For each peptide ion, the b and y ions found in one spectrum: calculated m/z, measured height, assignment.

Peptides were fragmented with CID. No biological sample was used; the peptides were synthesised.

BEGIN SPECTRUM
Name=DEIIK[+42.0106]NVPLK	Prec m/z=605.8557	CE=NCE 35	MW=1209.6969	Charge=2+
m/z 245.077 intensidad 250 (b2)
m/z 260.197 intensidad 30 (y2)
m/z 357.250 intensidad 930 (y3)
m/z 358.161 intensidad 450 (b3)
m/z 427.735 intensidad 110 (b7++)
m/z 456.318 intensidad 170 (y4)
m/z 471.245 intensidad 190 (b4)
m/z 483.821 intensidad 690 (y8++)
m/z 548.342 intensidad 20 (y9++)
m/z 570.361 intensidad 410 (y5)
m/z 641.350 intensidad 210 (b5)
m/z 740.466 intensidad 650 (y6)
m/z 755.393 intensidad 100 (b6)
m/z 853.551 intensidad 690 (y7)
m/z 854.462 intensidad 1000 (b7)
m/z 951.515 intensidad 20 (b8)
m/z 966.635 intensidad 160 (y8)
m/z 1064.599 intensidad 100 (b9)
END SPECTRUM

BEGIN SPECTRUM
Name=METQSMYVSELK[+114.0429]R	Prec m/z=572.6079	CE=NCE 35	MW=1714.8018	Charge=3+
m/z 175.119 intensidad 20 (y1)
m/z 261.090 intensidad 120 (b2)
m/z 265.674 intensidad 10 (y3++)
m/z 330.195 intensidad 10 (y4++)
m/z 362.138 intensidad 20 (b3)
m/z 373.711 intensidad 130 (y5++)
m/z 417.257 intensidad 120 (y2)
m/z 423.246 intensidad 80 (y6++)
m/z 490.197 intensidad 20 (b4)
m/z 504.777 intensidad 70 (y7++)
m/z 530.341 intensidad 160 (y3)
m/z 613.814 intensidad 100 (y9++)
m/z 659.383 intensidad 100 (y4)
m/z 677.843 intensidad 60 (y10++)
m/z 708.269 intensidad 70 (b6)
m/z 728.367 intensidad 1000 (y11++)
m/z 746.416 intensidad 330 (y5)
m/z 771.352 intensidad 10 (b12++)
m/z 792.888 intensidad 310 (y12++)
m/z 845.484 intensidad 60 (y6)
m/z 871.332 intensidad 100 (b7)
m/z 970.401 intensidad 30 (b8)
m/z 1008.547 intensidad 20 (y7)
m/z 1186.475 intensidad 10 (b10)
m/z 1226.620 intensidad 10 (y9)
END SPECTRUM

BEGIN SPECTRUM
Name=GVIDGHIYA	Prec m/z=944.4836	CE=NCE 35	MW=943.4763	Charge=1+
m/z 503.261 intensidad 10 (y4)
m/z 560.283 intensidad 50 (y5)
m/z 579.289 intensidad 280 (b6)
m/z 675.310 intensidad 80 (y6)
m/z 692.373 intensidad 1000 (b7)
m/z 788.394 intensidad 40 (y7)
m/z 855.436 intensidad 480 (b8)
END SPECTRUM

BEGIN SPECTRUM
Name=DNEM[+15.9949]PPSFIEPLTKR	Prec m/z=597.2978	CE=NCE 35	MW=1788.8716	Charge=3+
m/z 230.077 intensidad 60 (b2)
m/z 259.176 intensidad 30 (y4++)
m/z 307.703 intensidad 10 (y5++)
m/z 359.120 intensidad 60 (b3)
m/z 428.766 intensidad 30 (y7++)
m/z 506.155 intensidad 200 (b4)
m/z 614.398 intensidad 30 (y5)
m/z 642.869 intensidad 1000 (y11++)
m/z 716.387 intensidad 670 (y12++)
m/z 780.908 intensidad 360 (y13++)
END SPECTRUM

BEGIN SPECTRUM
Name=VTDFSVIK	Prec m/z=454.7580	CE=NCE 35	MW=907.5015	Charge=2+
m/z 147.113 intensidad 20 (y1)
m/z 201.123 intensidad 310 (b2)
m/z 260.197 intensidad 30 (y2)
m/z 316.150 intensidad 40 (b3)
m/z 405.224 intensidad 30 (y7++)
m/z 446.297 intensidad 870 (y4)
m/z 593.366 intensidad 110 (y5)
m/z 649.319 intensidad 20 (b6)
m/z 708.393 intensidad 1000 (y6)
m/z 762.403 intensidad 30 (b7)
m/z 809.440 intensidad 260 (y7)
END SPECTRUM

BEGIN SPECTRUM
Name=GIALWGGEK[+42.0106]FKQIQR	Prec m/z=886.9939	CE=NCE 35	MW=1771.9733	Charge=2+
m/z 303.178 intensidad 60 (y2)
m/z 355.234 intensidad 50 (b4)
m/z 416.262 intensidad 120 (y3)
m/z 495.298 intensidad 20 (y7++)
m/z 541.313 intensidad 100 (b5)
m/z 544.320 intensidad 300 (y4)
m/z 588.330 intensidad 50 (y9++)
m/z 598.335 intensidad 40 (b6)
m/z 616.841 intensidad 250 (y10++)
m/z 655.356 intensidad 30 (b7)
m/z 672.415 intensidad 240 (y5)
m/z 679.367 intensidad 10 (b12++)
m/z 709.881 intensidad 320 (y11++)
m/z 766.423 intensidad 210 (y12++)
m/z 784.399 intensidad 60 (b8)
m/z 799.938 intensidad 10 (b14++)
m/z 801.941 intensidad 210 (y13++)
m/z 819.484 intensidad 290 (y6)
m/z 858.483 intensidad 40 (y14++)
m/z 954.504 intensidad 50 (b9)
m/z 989.589 intensidad 260 (y7)
m/z 1101.573 intensidad 80 (b10)
m/z 1118.632 intensidad 90 (y8)
m/z 1175.653 intensidad 300 (y9)
m/z 1229.668 intensidad 60 (b11)
m/z 1232.675 intensidad 1000 (y10)
m/z 1357.726 intensidad 70 (b12)
m/z 1418.754 intensidad 360 (y11)
m/z 1470.810 intensidad 70 (b13)
m/z 1531.838 intensidad 30 (y12)
m/z 1598.869 intensidad 60 (b14)
END SPECTRUM

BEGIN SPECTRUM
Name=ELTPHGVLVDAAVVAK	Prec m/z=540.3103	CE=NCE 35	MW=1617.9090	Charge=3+
m/z 218.150 intensidad 30 (y2)
m/z 279.684 intensidad 20 (y6++)
m/z 317.218 intensidad 70 (y3)
m/z 337.198 intensidad 180 (y7++)
m/z 386.732 intensidad 270 (y8++)
m/z 416.287 intensidad 170 (y4)
m/z 424.237 intensidad 10 (b8++)
m/z 443.274 intensidad 90 (y9++)
m/z 473.771 intensidad 50 (b9++)
m/z 487.324 intensidad 300 (y5)
m/z 531.285 intensidad 20 (b10++)
m/z 558.361 intensidad 480 (y6)
m/z 589.848 intensidad 30 (y12++)
m/z 638.375 intensidad 100 (y13++)
m/z 673.388 intensidad 1000 (y7)
m/z 688.898 intensidad 160 (y14++)
m/z 701.390 intensidad 10 (b14++)
m/z 772.456 intensidad 200 (y8)
m/z 847.467 intensidad 20 (b8)
m/z 885.540 intensidad 30 (y9)
END SPECTRUM